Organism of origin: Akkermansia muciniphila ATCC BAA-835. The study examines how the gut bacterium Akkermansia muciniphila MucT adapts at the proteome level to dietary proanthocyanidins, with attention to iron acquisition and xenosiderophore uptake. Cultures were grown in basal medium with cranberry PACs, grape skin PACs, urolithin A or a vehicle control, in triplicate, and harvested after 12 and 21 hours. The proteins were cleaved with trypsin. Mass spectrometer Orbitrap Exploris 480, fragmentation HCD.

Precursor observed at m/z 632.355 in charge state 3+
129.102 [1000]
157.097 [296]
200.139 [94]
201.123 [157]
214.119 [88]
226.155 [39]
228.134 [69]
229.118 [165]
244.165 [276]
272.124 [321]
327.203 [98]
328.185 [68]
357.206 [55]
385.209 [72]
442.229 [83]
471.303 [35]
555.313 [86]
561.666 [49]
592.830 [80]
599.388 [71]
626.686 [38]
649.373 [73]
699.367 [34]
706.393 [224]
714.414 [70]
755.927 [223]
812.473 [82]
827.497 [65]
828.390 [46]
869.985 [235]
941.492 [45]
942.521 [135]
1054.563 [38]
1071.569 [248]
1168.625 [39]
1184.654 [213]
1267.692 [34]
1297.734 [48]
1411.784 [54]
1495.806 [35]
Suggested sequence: GVDLVNLLEDIDKNLPK
How sure: 99%
Modified residues: none
Matched intensity: 90%
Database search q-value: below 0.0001
Protein match: Ribosome-binding factor A (rbfA, B2UQQ2)
Location: 98-114
Protein's organism: Akkermansia muciniphila
Precursor neutral mass: 1894.043 Da
Fragment matches: [(129.10, "a(2)"), (157.10, "b(2)"), (200.14, "int(NL-CO)"), (201.12, "int(DL-CO)"), (214.12, "int(VN)"), (226.16, "y(2)-H2O"), (228.13, "int(NL)"), (229.12, "int(DL)"), (244.17, "y(2)"), (272.12, "b(3)"), (327.20, "int(LVN)"), (328.19, "int(VDL)"), (385.21, "b(4)"), (442.23, "int(DLVN)"), (592.83, "y(10)(2+)"), (599.39, "y(5)"), (649.37, "y(11)(2+)"), (706.39, "y(12)(2+)"), (714.41, "y(6)"), (755.93, "y(13)(2+)"), (812.47, "y(14)(2+)"), (827.50, "y(7)"), (869.99, "y(15)(2+)"), (942.52, "y(8)"), (1071.57, "y(9)"), (1184.65, "y(10)"), (1297.73, "y(11)"), (1411.78, "y(12)")]